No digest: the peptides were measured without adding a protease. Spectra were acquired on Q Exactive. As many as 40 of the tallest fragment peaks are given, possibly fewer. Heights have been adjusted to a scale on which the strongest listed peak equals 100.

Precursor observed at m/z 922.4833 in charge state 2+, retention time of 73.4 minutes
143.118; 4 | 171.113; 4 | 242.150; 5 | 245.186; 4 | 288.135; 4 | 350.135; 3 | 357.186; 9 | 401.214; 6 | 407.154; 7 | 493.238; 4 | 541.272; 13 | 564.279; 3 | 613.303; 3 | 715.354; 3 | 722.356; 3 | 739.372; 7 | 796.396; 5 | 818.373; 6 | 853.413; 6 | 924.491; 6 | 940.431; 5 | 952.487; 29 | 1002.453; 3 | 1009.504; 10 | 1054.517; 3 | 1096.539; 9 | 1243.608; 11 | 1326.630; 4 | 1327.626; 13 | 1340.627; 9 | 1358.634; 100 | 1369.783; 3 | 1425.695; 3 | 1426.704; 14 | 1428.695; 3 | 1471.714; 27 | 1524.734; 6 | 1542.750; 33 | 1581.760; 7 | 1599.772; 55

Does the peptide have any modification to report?
No modification to report.

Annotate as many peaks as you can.
mz,ion
245.186,y(2) +LL
357.186,b(3) +REA
541.272,b(5) +PS
739.372,b(7) +PT
796.396,b(8) +G
853.413,b(9) +G
952.487,b(10) +V
1009.504,b(11) +G
1096.539,b(12) +S
1243.608,b(13) +F
1358.634,b(14) +D
1471.714,b(15) +I
1542.750,b(16) +A
1599.772,b(17) +G
613.303,b(13)-H2O++
1340.627,b(14)-H2O
1524.734,b(16)-H2O
1581.760,b(17)-H2O
924.491,a(10)
143.118,internal GL-CO
171.113,internal GL
242.150,internal IAG
350.135,internal SFD
407.154,internal GSFD

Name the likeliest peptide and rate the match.
* REAPSPTGGVGSFDIAGLL	99%

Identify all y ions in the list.
y2.

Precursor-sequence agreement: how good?
m/z (calc) = 922.4811; error = +2.4 ppm.

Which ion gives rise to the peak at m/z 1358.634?
The peak at m/z 1358.634 is assigned to b(14), which represents the first 14 residues (REAPSPTGGVGSFD), charge 1+.

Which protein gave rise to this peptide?
Small glutamine-rich tetratricopeptide repeat-containing protein alpha (SGTA, O43765), residues 207 to 225.